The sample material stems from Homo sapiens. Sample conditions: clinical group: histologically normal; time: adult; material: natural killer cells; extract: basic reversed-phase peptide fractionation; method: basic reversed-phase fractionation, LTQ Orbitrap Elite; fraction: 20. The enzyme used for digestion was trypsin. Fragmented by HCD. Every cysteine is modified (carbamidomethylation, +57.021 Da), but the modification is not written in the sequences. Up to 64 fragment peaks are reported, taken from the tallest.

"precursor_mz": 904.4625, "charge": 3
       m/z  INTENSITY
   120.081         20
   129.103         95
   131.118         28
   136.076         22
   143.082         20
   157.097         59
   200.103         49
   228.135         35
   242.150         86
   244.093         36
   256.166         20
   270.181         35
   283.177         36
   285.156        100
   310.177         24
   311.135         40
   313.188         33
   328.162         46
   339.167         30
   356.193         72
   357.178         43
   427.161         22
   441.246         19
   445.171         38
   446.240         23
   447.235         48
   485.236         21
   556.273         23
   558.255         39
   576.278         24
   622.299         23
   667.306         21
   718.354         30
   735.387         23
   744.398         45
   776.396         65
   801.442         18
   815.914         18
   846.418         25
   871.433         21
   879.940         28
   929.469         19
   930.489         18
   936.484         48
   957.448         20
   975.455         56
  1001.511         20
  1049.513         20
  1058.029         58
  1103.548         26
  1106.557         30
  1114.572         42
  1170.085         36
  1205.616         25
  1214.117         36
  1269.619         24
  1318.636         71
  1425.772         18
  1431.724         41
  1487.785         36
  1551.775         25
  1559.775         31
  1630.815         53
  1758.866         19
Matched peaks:
285.156: b2
129.103: a1
242.150: int. QL
356.193: b3
1318.636: y11
157.097: b1
1058.029: y18 2+
975.455: y8
1630.815: y14
200.103: int. QA
936.484: y16 2+
447.235: y3
328.162: int. QAQ
357.178: int. LNE
1114.572: y19 2+
1431.724: y12
1170.085: y20-NH3 2+
244.093: int. NE
1214.117: y21 2+
228.135: int. LN
313.188: int. AQL
1559.775: y13
718.354: y6
339.167: b3-NH3
879.940: y15 2+
1103.548: y9
846.418: y7
1205.616: y21-NH3 2+
576.278: y4
310.177: y2
136.076: immonium Y
485.236: int. QLNE
871.433: y15-NH3 2+
1049.513: y18-NH3 2+
957.448: y8-H2O
143.082: int. AA
441.246: int. QAQL
1758.866: y15
815.914: y14 2+
First choice: (carb)-LQAQLNELQAQLSQKEQAAEHYK
Certainty: 99%
PTMs: carbamylation on the N-terminus
Formula: C116H187N35O40
Calculated monoisotopic mass: 2710.3675 Da
Cleavages seen: 18 of 22
Protein match: Nuclear mitotic apparatus protein 1 (NUMA1, Q14980)
Residues: 1589-1611